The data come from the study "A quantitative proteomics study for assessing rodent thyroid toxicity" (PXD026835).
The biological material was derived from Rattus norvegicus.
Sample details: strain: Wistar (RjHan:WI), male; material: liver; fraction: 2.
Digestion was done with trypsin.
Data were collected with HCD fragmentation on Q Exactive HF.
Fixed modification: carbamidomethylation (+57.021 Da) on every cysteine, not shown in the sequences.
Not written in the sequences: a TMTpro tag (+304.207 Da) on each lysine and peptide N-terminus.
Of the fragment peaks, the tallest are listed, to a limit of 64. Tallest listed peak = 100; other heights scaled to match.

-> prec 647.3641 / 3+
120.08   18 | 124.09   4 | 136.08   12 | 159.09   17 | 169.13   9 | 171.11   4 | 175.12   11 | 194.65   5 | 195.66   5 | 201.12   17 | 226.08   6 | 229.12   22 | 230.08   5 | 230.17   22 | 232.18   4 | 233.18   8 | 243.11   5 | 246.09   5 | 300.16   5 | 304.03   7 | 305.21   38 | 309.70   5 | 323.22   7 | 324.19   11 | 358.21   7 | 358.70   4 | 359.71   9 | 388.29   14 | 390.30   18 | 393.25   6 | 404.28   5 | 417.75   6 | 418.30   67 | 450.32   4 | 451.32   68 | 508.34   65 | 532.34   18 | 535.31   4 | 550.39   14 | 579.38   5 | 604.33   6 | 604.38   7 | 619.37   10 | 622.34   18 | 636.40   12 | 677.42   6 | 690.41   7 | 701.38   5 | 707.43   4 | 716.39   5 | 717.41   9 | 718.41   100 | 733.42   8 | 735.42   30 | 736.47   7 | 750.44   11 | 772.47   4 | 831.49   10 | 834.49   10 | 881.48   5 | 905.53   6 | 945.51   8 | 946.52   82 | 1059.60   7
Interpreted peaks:
ion	m/z
int(ID-CO)	201.12
int(ID)	229.12
int(ND)	230.08
int(NQ)	243.11
int(MN)	246.09
int(DAI)	300.16
tag ion	305.21
a1	390.30
b1	418.30
y1	451.32
y2	508.34
b2	532.34
a3	619.37
y3	636.40
a4	690.41
b4-NH3	701.38
b4	718.41
y4-NH3	733.42
y4	750.44
b5	831.49
y5	881.48
b6	946.52
b7	1059.60
Rank 1: INDAIDLMNQGK, very high, 99%
Elemental formula: C71[13C]14H144N18[15N]4O26S
Theoretical neutral mass: 1939.0694 Da
Precursor mass error: +0.6 ppm
Share of listed intensity explained: 63%
Cleavages seen: 10 of 11
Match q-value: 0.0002
Likely interfering peptide: TESIVAATQWVK, 3+, precursor 647.72. Ions: b2 535.31, y2 550.39, b3 622.34, b4 735.42, y3 736.47, b5 834.49, b6 905.53